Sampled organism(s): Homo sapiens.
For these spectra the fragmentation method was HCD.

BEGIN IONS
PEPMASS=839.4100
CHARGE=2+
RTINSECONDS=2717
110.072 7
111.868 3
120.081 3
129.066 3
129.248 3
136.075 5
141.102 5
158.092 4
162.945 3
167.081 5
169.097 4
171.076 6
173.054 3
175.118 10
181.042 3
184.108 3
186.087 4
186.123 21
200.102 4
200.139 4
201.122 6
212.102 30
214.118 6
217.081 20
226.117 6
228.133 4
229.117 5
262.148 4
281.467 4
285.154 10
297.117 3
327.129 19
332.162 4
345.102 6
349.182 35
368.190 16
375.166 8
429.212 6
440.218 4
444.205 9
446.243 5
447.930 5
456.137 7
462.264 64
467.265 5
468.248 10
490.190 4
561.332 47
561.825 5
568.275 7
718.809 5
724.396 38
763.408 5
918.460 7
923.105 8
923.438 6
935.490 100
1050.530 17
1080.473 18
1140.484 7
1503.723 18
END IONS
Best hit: (ac)-KGGDDLDPNYVLSSR
P(correct): 90%
Modifications: acetylation on the N-terminus
Elemental formula: C71H112N20O27
Error: +2.9 ppm
Share of listed intensity explained: 61%
Source protein: Creatine kinase M-type (CKM, P06732)
Protein positions: 116-130
Fragment matches:
ion	m/z
imm. Y	136.075
y1-NH3+	158.092
int. GD	173.054
y1+	175.118
int. PN-CO	184.108
a2+	200.139
int. LS	201.122
int. PN	212.102
b2+	228.133
int. DL	229.117
y2+	262.148
b3+	285.154
int. DPN	327.129
int. GGDD	345.102
y3+	349.182
int. PNY	375.166
y4+	462.264
y8++	468.248
int. DPNY	490.190
y5+	561.332
y6+	724.396
y8-NH3+	918.460
y8+	935.490